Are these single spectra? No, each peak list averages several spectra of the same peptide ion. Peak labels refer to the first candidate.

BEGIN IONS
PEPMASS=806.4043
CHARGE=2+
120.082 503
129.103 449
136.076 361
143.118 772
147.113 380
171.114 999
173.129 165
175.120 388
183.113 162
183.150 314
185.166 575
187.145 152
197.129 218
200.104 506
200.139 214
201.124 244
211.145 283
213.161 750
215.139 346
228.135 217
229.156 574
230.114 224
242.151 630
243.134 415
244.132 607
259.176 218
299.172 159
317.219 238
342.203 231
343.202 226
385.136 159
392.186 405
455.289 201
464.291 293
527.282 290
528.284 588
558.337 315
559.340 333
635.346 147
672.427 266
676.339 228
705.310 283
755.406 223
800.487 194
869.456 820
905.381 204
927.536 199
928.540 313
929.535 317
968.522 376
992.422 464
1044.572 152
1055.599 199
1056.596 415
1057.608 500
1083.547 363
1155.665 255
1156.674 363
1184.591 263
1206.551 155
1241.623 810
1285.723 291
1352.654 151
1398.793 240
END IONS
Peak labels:
y1	147.113
y3	317.219
y4	464.291
y7	755.406
b2	171.114
b3	242.151
b6	528.284
y1-H2O	129.103
a2	143.118
Imm-F	120.082
Proposed peptides:
  GLAQGTDVS[+27.9949]FGSFGLK (60%)
  GLAQGT[+27.9949]DVSFGSFGLK (30%)
  GLAQGTDVSFGS[+27.9949]FGLK (5%)
Localization is not certain.

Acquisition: Sample origin: Escherichia coli. Precursor fragmentation: HCD.